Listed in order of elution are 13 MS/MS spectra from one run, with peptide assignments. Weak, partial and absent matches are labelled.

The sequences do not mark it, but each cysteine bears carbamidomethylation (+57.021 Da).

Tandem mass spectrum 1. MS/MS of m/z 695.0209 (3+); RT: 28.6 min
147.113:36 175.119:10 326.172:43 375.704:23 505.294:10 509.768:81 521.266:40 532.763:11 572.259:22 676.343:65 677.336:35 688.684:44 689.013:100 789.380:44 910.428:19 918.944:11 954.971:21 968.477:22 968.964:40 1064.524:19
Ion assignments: y1+ +K = 147.113; y5+ = 505.294; y10++ = 509.768; b6++ = 326.172; b7++ +V = 375.704; b10+ +AQD = 1064.524; b10++ = 532.763; b15++ = 789.380; b18++ +TGT = 918.944; b19++ +V = 968.477; b18-NH3++ = 910.428; prec-H2O+++ = 688.684; prec-NH3+++ = 689.013
Peptide candidates:
1) ARGTQHVAQDAGNRDTGTVK via the M+1 peak [very likely]

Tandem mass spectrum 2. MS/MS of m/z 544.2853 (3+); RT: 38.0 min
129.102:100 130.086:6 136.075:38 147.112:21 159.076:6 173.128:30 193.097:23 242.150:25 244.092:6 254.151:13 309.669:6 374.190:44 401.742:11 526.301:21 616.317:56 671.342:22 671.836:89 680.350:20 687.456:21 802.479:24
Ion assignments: y1+ +K = 147.112; y6+ = 687.456; y7+ +N(deam) = 802.479; y7++ = 401.742; y11++ = 616.317; y12++ +Q = 680.350; b2+ +AS = 159.076; y1-H2O+ = 129.102; y1-NH3+ = 130.086; y12-H2O++ = 671.342; y12-NH3++ = 671.836; b3-H2O+ = 254.151; internal IQ = 242.150; internal NE = 244.092
Peptide candidates:
1) ASIQNEADN(deam)GLKNKK [very likely]

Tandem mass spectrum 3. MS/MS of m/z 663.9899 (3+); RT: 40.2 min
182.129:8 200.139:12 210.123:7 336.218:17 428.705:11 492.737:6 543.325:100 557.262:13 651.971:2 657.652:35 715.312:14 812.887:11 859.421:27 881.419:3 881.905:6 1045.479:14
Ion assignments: y5+ = 543.325; y9+ = 859.421; y11+ +GE = 1045.479; y18++ = 812.887; y19++ +H = 881.419; b2-H2O+ = 210.123; b9-NH3++ = 428.705; b11-NH3++ = 492.737; b12-NH3++ = 557.262; b16-NH3++ = 715.312; a2+ = 200.139; prec-H2O+++ = 657.652
Peptide candidates:
1) QVHSVAHGGAGEGGSDPSIAR via the M+1 peak [very likely]

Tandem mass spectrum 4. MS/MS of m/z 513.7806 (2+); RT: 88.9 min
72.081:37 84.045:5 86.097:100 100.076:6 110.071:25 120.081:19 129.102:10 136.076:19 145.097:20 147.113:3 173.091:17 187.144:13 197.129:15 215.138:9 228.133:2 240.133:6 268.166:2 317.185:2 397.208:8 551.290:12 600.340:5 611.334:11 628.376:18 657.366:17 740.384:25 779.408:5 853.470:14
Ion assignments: y1+ +K = 147.113; y3+ +SY = 397.208; y5+ +TI = 611.334; y6+ +E = 740.384; y7+ +I = 853.470; b2+ +AT = 173.091; y1-H2O+ = 129.102; b3-H2O+ = 268.166; a2+ = 145.097; internal TI-CO = 187.144; internal TI-H2O = 197.129; internal TI = 215.138; imm. E-H2O = 84.045; imm. L/I = 86.097; imm. Y = 136.076
Peptide candidates:
1) ATIETISYK via the M+1 peak [near certain]

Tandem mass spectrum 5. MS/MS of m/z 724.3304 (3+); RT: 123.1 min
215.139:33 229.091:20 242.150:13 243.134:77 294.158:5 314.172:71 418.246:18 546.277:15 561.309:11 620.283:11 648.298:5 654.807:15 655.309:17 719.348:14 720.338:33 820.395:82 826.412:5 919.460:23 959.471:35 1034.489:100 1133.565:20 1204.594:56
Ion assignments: y4+ = 546.277; y8+ = 959.471; y11++ +PDH = 654.807; y12-H2O++ = 719.348; y11++ 13C = 655.309
Peptide candidates:
1) VEGHEYFPDHGQLDGQWR via the M+1 peak [toss-up]

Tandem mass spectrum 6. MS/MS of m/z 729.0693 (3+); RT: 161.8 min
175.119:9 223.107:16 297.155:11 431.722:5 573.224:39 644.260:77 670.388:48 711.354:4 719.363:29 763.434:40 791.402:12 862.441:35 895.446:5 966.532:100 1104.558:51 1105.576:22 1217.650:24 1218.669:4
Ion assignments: y1+ +R = 175.119; y6+ = 670.388; y9+ +PAQ = 966.532; b7+ = 791.402; b8+ +A = 862.441; b8++ = 431.722; b10+ +IE = 1104.558; b11+ +L = 1217.650; internal PAQ = 297.155
Peptide candidates:
1) RLGTYAEAIELPAQPIVEGR via the M+2 peak [very likely]

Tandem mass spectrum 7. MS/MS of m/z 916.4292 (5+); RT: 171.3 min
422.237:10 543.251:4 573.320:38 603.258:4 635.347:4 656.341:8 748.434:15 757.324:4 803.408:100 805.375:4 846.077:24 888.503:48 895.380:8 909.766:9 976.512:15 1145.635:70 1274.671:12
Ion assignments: y3+ +FQK = 422.237; y5+ +NV = 635.347; y6+ +L = 748.434; y10+ = 1145.635; y10++ = 573.320; y11+ +E = 1274.671; b7+ = 805.375
Peptide candidates:
1) YNLEAVDPHGQPFNPEHHQAM(ox)AMQENAEVEPNSVLNVFQK via the M+3 peak [long shot]
2) YNLEAVDPHGQPFNPEHHQAMAM(ox)QENAEVEPNSVLNVFQK via the M+3 peak [long shot]
The site of the modification is ambiguous.

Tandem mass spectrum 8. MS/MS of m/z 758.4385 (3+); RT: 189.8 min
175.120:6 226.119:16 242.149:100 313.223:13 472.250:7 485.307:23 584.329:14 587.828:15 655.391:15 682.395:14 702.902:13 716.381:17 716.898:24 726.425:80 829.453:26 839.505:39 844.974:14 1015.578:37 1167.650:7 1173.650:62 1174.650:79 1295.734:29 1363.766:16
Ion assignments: y1+ +R = 175.120; y6+ = 655.391; y7+ +A = 726.425; y8+ +L = 839.505; y19++ = 1015.578; b2+ +IQ = 242.149; b12+ = 1295.734; b13++ +H = 716.898
Peptide candidates:
1) IQASDDRLLIIGHLAQALPAR via the M+2 peak [very likely]

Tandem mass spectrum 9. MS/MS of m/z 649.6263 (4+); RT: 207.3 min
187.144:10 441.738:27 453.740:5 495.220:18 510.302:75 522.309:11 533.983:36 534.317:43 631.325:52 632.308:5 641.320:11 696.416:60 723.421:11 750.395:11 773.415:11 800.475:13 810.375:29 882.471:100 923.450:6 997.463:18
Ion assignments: y7+ = 882.471; y7++ = 441.738; y19+++ = 723.421; b13++ = 696.416; b14+++ +H = 510.302; b15++ +A = 800.475; b15+++ = 533.983; internal PYYA = 495.220; b15+++ 13C = 534.317
Peptide candidates:
1) GKLQPGITLRDLVHAIPYYAIQK via the M+1 peak [toss-up]

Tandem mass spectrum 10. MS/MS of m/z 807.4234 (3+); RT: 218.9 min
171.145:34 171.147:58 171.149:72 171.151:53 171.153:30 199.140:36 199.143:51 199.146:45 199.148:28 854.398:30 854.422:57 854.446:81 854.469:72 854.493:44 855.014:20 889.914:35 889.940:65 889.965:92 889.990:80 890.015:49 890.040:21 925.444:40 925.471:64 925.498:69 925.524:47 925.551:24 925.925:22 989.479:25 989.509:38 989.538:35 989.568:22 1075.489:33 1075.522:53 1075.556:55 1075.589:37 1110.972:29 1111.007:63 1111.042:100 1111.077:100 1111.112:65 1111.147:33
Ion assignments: y14++ = 854.446; y15++ +A = 889.965; y16++ +A = 925.498; y17++ +Q = 989.509; y19++ +GD = 1075.556; y20++ +A = 1111.077; b2+ +VV = 199.143; a2+ = 171.149
Peptide candidates:
1) VVAGDQAAGAQLQEMLRPFVYR via the M+1 peak [very likely]

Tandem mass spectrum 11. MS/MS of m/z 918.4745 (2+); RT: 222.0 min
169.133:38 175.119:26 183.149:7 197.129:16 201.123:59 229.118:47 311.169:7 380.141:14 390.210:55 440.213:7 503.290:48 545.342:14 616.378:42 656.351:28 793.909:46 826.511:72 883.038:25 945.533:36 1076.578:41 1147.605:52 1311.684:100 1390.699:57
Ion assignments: y1+ +R = 175.119; y5+ = 545.342; y9+ = 945.533; y10+ +M = 1076.578; y11+ +A = 1147.605; y13+ +NE = 1390.699; y15++ +PV = 793.909; internal PVN = 311.169; internal PVNE = 440.213
Peptide candidates:
1) FTPVNEAMSDVVSLGLR via the M+1 peak [very likely]

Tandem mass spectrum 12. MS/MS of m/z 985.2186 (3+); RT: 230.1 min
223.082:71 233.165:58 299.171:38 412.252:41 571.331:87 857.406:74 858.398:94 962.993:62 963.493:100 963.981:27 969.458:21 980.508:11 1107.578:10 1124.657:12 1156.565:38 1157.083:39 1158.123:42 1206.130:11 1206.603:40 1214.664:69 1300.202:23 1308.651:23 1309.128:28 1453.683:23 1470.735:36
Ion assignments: y20++ = 1107.578; y21++ +T = 1158.123; y22++ +L = 1214.664; b4+ = 412.252; y22-NH3++ = 1206.130
Peptide candidates:
1) IIQGILTDLQIDTSNLTPKPTSLITEK via the M+1 peak [toss-up]

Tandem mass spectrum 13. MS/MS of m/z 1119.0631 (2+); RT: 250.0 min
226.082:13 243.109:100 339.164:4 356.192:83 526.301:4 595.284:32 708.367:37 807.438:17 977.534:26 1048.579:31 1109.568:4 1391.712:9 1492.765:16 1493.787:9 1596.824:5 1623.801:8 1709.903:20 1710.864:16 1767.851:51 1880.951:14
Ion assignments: y5+ = 595.284; y6+ +L = 708.367; y7+ +V = 807.438; y9+ +GL = 977.534; y10+ +A = 1048.579; y13+ +DEV = 1391.712; y14+ +T = 1492.765; y15+ +M = 1623.801; y16+ +S = 1710.864; y17+ +G = 1767.851; y18+ +L = 1880.951; b2+ +NQ = 243.109; b3+ +L = 356.192; b5+ +LG = 526.301; b2-NH3+ = 226.082; b3-NH3+ = 339.164; prec-H2O++ = 1109.568
Peptide candidates:
1) NQLLGSMTDEVAGLVLGNNYK via the M+1 peak [very likely]
2) NQLLGSMTDEVGALVLGNNYK via the M+1 peak [long shot]
Different peptides fit this precursor.

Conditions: The sample comes from Pseudomonas putida KT2440. The study asks how loss of the tRNA pseudouridine synthases TruA or RluA changes the proteome of Pseudomonas putida, in relation to an elevated mutation frequency. Wild-type, truA deletion and rluA deletion strains were grown in three independent cultures each to mid-log phase and compared by label-free whole-cell proteomics. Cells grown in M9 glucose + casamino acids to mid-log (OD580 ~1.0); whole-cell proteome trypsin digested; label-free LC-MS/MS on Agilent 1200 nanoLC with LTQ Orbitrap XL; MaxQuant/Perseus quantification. Sample details: strain: PaW85 (KT2440 isogenic); material: whole cells; genotype: truA deletion; medium: M9 glucose + casamino acids; time: mid-log phase. Digestion was done with trypsin. Measured on LTQ Orbitrap XL.